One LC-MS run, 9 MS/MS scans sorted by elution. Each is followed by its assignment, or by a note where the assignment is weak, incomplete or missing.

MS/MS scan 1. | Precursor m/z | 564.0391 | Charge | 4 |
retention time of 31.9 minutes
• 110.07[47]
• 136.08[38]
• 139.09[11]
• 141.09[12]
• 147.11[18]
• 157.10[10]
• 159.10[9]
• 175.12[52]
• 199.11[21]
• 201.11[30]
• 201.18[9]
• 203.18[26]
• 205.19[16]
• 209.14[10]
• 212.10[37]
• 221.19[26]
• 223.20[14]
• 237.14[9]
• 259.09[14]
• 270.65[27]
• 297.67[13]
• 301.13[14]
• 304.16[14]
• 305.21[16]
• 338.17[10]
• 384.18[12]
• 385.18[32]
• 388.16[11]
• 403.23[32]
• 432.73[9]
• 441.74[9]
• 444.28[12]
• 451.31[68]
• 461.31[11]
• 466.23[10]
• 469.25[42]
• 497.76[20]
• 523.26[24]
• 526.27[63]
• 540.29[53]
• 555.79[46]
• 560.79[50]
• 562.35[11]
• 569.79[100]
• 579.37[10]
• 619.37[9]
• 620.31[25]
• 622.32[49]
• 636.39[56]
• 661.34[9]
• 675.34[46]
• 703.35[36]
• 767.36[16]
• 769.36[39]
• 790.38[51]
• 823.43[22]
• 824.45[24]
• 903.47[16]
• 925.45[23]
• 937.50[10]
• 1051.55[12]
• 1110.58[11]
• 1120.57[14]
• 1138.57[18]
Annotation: 175.12 (y1+); 304.16 (y2+); 403.23 (y3+); 540.29 (y4+); 270.65 (y4++); 703.35 (y5+); 790.38 (y6+); 903.47 (y7+); 461.31 (b1+); 937.50 (b5+); 469.25 (b5++); 497.76 (b6++); 1051.55 (b7+); 526.27 (b7++); 1138.57 (b8+); 569.79 (b8++); 675.34 (b10++); 925.45 (b14++); 523.26 (y4-NH3+); 1120.57 (b8-H2O+); 560.79 (b8-H2O++); 1110.58 (a8+); 199.11 (internal-PT); 209.14 (internal-HV-CO); 212.10 (internal-PN); 237.14 (internal-HV); 301.13 (internal-YH); 388.16 (internal-SYH); 110.07 (immonium H); 136.08 (immonium Y)
Sequences that fit:
1) [iTRAQ8plex]-RPTYDGGSPNLSYHVER picked at isotope +1, probability 99%

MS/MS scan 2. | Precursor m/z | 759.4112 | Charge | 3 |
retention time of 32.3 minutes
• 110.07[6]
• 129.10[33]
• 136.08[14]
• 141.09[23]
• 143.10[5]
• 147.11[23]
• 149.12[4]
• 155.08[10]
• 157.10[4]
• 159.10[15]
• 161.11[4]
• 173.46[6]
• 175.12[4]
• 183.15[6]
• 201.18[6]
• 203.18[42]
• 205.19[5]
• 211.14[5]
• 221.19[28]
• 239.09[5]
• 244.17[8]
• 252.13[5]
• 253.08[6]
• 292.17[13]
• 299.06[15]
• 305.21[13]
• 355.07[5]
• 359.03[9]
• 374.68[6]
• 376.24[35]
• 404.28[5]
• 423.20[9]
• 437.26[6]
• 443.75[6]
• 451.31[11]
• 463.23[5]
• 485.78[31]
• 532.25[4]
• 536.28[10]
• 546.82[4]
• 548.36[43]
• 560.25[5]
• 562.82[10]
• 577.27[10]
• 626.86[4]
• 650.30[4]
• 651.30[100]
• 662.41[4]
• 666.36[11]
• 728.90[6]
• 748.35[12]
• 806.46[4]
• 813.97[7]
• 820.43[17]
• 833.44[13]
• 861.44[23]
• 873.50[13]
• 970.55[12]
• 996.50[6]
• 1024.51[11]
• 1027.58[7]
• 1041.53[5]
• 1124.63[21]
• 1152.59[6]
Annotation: 451.31 (y1+); 548.36 (y2+); 662.41 (y3+); 873.50 (y5+); 437.26 (y5++); 970.55 (y6+); 485.78 (y6++); 1027.58 (y7+); 1124.63 (y8+); 562.82 (y8++); 1152.59 (b7+); 423.20 (internal-PPNN); 136.08 (immonium Y)
Sequences that fit:
1) AC[Carbamidomethyl]DPIYK[iTRAQ8plex]PGPPNNPK[iTRAQ8plex], probability 99%

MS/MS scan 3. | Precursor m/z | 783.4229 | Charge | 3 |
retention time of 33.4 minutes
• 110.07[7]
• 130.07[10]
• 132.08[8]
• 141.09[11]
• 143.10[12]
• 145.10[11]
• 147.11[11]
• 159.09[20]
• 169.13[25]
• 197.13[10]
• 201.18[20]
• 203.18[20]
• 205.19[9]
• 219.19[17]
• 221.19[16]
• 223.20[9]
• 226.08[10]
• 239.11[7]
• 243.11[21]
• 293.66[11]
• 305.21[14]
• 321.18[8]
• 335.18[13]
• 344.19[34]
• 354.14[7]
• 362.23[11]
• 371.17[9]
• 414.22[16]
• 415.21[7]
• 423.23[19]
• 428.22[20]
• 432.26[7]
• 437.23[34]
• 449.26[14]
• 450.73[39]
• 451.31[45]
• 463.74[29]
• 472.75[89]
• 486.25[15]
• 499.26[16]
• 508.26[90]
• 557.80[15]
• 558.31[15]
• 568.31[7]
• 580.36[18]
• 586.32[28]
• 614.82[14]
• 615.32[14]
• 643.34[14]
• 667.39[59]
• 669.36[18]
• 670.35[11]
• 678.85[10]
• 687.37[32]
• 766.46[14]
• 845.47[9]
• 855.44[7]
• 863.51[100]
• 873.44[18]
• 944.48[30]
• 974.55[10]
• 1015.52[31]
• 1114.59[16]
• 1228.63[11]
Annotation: 451.31 (y1+); 580.36 (y2+); 667.39 (y3+); 766.46 (y4+); 863.51 (y5+); 432.26 (y5++); 362.23 (b1+); 449.26 (b2+); 586.32 (b3+); 293.66 (b3++); 687.37 (b4+); 344.19 (b4++); 873.44 (b5+); 437.23 (b5++); 944.48 (b6+); 472.75 (b6++); 1015.52 (b7+); 508.26 (b7++); 1114.59 (b8+); 557.80 (b8++); 1228.63 (b9+); 614.82 (b9++); 678.85 (b10++); 974.55 (y6-NH3+); 568.31 (b3-H2O+); 669.36 (b4-H2O+); 335.18 (b4-H2O++); 855.44 (b5-H2O+); 428.22 (b5-H2O++); 463.74 (b6-H2O++); 499.26 (b7-H2O++); 169.13 (internal-PV-CO); 197.13 (internal-PV); 239.11 (internal-HT); 243.11 (internal-NQ); 371.17 (internal-NQQ); 110.07 (immonium H); 159.09 (immonium W); 615.32 (b9++ isotope)
Sequences that fit:
1) [iTRAQ8plex]-GSHTWAAVNQQPVSEK[iTRAQ8plex] picked at isotope +1, probability 99%

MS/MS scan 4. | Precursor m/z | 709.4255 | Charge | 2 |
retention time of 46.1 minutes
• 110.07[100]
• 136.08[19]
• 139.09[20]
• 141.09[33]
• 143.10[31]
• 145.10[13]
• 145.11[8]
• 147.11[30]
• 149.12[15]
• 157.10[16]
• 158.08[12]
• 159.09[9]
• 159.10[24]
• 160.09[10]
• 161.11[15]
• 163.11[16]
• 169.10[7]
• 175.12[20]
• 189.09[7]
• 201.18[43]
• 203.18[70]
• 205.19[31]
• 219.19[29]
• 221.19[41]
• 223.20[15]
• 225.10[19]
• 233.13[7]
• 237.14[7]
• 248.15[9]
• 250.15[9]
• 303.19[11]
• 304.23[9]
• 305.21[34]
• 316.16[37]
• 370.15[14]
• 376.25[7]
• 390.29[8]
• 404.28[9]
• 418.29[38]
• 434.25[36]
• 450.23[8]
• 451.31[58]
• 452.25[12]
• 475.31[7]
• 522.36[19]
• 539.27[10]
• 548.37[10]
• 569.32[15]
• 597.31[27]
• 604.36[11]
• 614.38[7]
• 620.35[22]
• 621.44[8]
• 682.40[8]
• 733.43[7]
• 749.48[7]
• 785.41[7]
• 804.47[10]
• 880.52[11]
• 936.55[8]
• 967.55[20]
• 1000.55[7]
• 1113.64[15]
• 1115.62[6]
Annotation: 451.31 (y1+); 614.38 (y2+); 1000.55 (y6+); 418.29 (b1+); 620.35 (b3+); 733.43 (b4+); 804.47 (b5+); 390.29 (a1+); 136.08 (immonium Y); 305.21 (intact tag)
Sequences that fit:
1) [iTRAQ8plex]-LSDIAYK[iTRAQ8plex], probability 95%

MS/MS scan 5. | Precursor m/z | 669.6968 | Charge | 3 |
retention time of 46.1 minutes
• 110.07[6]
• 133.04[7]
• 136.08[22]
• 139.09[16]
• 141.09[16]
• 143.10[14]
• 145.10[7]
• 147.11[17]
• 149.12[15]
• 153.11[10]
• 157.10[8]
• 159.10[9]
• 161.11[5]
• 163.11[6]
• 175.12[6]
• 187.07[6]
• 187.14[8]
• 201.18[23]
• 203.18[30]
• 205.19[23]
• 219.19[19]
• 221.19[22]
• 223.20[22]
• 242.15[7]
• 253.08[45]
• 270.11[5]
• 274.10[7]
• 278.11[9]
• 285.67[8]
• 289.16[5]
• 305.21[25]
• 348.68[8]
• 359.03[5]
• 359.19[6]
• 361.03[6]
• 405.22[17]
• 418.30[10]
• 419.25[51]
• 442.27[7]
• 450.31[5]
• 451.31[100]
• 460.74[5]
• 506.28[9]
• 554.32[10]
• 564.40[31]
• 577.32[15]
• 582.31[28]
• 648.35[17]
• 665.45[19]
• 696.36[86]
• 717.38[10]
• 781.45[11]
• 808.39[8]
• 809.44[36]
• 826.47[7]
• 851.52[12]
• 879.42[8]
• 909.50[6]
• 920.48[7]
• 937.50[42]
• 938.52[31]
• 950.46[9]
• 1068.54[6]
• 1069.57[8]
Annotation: 451.31 (y1+); 564.40 (y2+); 665.45 (y3+); 851.52 (y5+); 1069.57 (y7+); 419.25 (b1+); 582.31 (b2+); 696.36 (b3+); 809.44 (b4+); 937.50 (b5+); 1068.54 (b6+); 920.48 (b5-NH3+); 554.32 (a2+); 781.45 (a4+); 909.50 (a5+); 187.07 (internal-GE); 242.15 (internal-LQ); 274.10 (internal-SGE); 278.11 (internal-YN); 136.08 (immonium Y)
Sequences that fit:
1) [iTRAQ8plex]-NYNLQMSGETLK[iTRAQ8plex] picked at isotope +1, probability 99%

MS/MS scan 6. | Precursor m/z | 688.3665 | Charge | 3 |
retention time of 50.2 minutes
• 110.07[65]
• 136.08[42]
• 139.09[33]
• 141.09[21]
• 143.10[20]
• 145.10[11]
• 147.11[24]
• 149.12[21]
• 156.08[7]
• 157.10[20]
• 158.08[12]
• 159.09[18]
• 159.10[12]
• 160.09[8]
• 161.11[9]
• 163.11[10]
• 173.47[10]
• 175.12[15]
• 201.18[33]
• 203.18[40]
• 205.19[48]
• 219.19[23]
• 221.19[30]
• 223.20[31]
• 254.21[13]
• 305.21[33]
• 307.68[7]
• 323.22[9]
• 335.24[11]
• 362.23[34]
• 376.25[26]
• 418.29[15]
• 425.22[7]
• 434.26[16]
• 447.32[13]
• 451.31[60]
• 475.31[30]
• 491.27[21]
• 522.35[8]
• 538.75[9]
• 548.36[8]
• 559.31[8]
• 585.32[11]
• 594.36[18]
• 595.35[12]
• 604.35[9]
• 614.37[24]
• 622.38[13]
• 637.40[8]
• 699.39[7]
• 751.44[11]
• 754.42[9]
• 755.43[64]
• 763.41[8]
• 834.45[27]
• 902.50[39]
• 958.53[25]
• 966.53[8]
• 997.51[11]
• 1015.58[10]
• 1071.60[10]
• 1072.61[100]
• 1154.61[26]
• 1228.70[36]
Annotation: 451.31 (y1+); 614.37 (y2+); 751.44 (y3+); 966.53 (y5+); 376.25 (b1+); 491.27 (b2+); 604.35 (b3+); 834.45 (b5+); 997.51 (b6+); 110.07 (immonium H); 136.08 (immonium Y)
Sequences that fit:
1) [iTRAQ8plex]-ADLTEYVSQHYK[iTRAQ8plex] picked at isotope +1, probability 95%

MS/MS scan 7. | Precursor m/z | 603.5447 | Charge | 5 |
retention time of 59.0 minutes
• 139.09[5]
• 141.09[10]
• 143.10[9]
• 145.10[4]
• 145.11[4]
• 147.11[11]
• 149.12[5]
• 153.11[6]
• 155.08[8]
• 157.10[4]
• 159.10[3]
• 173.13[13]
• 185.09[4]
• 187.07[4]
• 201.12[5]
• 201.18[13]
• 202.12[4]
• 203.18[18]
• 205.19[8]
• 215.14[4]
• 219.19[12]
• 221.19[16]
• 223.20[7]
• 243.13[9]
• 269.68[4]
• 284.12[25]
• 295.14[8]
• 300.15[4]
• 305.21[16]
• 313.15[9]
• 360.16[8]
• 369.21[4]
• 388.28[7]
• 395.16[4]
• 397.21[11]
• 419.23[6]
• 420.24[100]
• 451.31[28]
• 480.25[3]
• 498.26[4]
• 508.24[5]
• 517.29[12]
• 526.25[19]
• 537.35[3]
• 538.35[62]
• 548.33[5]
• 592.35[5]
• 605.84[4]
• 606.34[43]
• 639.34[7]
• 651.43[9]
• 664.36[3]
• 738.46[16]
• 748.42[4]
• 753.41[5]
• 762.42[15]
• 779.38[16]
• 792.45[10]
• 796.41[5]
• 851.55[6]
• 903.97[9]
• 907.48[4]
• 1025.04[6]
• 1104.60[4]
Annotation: 451.31 (y1+); 538.35 (y2+); 269.68 (y2++); 651.43 (y3+); 738.46 (y4+); 851.55 (y5+); 420.24 (b1+); 517.29 (b2+); 664.36 (b3+); 779.38 (b4+); 606.34 (b5++); 762.42 (b8++); 903.97 (b11++); 1025.04 (b13++); 753.41 (b8-H2O++); 155.08 (internal-PG); 157.10 (internal-PS-CO); 173.13 (internal-LS-CO); 185.09 (internal-PS); 187.07 (internal-GE); 201.12 (internal-LS); 215.14 (internal-EL-CO); 243.13 (internal-EL); 284.12 (internal-PGE); 295.14 (internal-PSQ-H2O); 300.15 (internal-GEL); 313.15 (internal-PSQ); 360.16 (internal-PFD); 397.21 (internal-PGEL); 526.25 (internal-PGELE); 548.33 (internal-DK[iTRAQ8plex]); 792.45 (internal-PFDK[iTRAQ8plex])
Sequences that fit:
1) [iTRAQ8plex]-DPFDK[iTRAQ8plex]PSQPGELEILSISK[iTRAQ8plex] picked at isotope +1, probability 99%

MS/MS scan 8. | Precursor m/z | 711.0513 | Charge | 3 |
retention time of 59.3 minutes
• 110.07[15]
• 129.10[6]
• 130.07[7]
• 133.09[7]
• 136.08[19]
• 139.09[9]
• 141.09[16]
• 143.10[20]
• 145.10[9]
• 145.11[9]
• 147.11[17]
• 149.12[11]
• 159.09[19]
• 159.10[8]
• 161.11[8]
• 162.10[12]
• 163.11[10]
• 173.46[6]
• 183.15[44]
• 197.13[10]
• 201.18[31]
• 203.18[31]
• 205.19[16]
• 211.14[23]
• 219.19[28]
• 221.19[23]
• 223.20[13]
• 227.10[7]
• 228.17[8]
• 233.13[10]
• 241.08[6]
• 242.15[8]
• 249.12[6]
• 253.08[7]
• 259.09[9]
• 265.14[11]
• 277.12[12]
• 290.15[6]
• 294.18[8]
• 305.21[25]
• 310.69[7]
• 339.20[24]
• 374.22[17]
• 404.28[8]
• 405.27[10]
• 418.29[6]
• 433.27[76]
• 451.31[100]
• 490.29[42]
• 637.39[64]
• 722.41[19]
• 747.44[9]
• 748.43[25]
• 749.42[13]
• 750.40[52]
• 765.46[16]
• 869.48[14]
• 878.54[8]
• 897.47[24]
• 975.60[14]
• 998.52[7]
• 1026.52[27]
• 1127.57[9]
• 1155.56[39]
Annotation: 451.31 (y1+); 637.39 (y2+); 765.46 (y3+); 878.54 (y4+); 975.60 (y5+); 433.27 (b1+); 490.29 (b2+); 750.40 (b4+); 897.47 (b5+); 1026.52 (b6+); 1155.56 (b7+); 310.69 (y2-NH3++); 747.44 (y3-H2O+); 748.43 (y3-NH3+); 405.27 (a1+); 722.41 (a4+); 869.48 (a5+); 998.52 (a6+); 1127.57 (a7+); 183.15 (internal-PL-CO); 211.14 (internal-PL); 227.10 (internal-EP); 241.08 (internal-EE-H2O); 242.15 (internal-LQ); 249.12 (internal-FE-CO); 259.09 (internal-EE); 277.12 (internal-FE); 339.20 (internal-PLQ); 136.08 (immonium Y); 159.09 (immonium W)
Sequences that fit:
1) [iTRAQ8plex]-QGPYFEEPLQWK[iTRAQ8plex] picked at isotope +1, probability 99%

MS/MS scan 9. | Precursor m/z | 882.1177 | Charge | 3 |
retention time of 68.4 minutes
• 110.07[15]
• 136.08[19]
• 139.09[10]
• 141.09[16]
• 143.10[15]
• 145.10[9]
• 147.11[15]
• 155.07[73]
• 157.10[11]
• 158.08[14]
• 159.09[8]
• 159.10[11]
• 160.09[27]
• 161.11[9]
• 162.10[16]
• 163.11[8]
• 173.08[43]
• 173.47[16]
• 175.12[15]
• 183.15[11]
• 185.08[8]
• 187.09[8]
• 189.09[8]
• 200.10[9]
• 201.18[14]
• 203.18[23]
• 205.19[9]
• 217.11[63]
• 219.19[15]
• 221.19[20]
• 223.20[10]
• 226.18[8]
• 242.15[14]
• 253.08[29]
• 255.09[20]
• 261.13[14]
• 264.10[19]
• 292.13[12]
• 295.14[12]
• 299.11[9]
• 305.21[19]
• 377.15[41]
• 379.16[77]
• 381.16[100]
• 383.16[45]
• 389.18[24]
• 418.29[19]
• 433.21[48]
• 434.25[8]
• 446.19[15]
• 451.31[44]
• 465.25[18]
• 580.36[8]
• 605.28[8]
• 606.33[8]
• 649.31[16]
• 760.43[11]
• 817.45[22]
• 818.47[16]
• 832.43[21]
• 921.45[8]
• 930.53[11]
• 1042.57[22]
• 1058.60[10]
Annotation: 175.12 (y1+); 760.43 (y8+); 817.45 (y9+); 930.53 (y10+); 1058.60 (y11+); 434.25 (b1+); 606.33 (b3+); 921.45 (b5+); 159.09 (immonium W)
Sequences that fit:
1) [iTRAQ8plex]-EATWESVSMM[Oxidation]LQLGGTVIGSAR picked at isotope +1, probability 35%
2) [iTRAQ8plex]-EATWESVSM[Oxidation]MLQLGGTVIGSAR picked at isotope +1, probability 30%
These differ only in where the modification sits.

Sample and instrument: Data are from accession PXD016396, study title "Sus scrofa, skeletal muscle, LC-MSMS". The biological material was derived from Sus scrofa domesticus. The sample: run type: fraction series; strain: Duroc x Landrace x Large White crossbred; material: longissimus dorsi skeletal muscle; multiplexed diets: control (1.31% lysine), lysine deficiency (0.83% lysine), lysine rescue, pooled reference; fraction: 14. The protease here was trypsin. Instrument: Orbitrap Fusion, HCD.